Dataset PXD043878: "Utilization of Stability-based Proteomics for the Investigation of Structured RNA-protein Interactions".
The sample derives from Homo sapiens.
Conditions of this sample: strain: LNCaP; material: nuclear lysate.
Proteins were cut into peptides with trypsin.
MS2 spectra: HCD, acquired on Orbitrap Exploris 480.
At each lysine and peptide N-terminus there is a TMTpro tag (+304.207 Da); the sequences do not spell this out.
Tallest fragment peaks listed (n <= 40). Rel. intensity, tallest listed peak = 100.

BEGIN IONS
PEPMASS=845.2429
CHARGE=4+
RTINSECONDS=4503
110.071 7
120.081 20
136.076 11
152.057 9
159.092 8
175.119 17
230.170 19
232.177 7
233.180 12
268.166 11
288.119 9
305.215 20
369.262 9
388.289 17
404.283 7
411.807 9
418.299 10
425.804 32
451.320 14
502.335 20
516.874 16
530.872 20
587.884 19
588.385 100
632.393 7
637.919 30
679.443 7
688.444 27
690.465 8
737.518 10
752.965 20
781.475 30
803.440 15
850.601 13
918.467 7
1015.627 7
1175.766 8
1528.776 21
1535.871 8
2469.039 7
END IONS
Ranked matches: {"VKIPEELKPWLVDDWDLITR": 0.90}
Modifications: only the fixed ones
Chemical formula: C140[13C]21H256N30[15N]6O41
Precursor error: -4.6 ppm
Matched intensity: 34%
Cleavages seen: 7 of 19
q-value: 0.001
From protein: Mortality factor 4-like protein 1 (MORF4L1, Q9UBU8)
Taxon: Homo sapiens
Fragment assignments:
m/z 175.119: y1
m/z 502.335: y4
m/z 803.440: y6
m/z 918.467: y7
m/z 1528.776: y12
m/z 404.283: b1
m/z 1175.766: b5
m/z 588.385: b5(2+)
m/z 159.092: W immonium
m/z 305.215: whole tag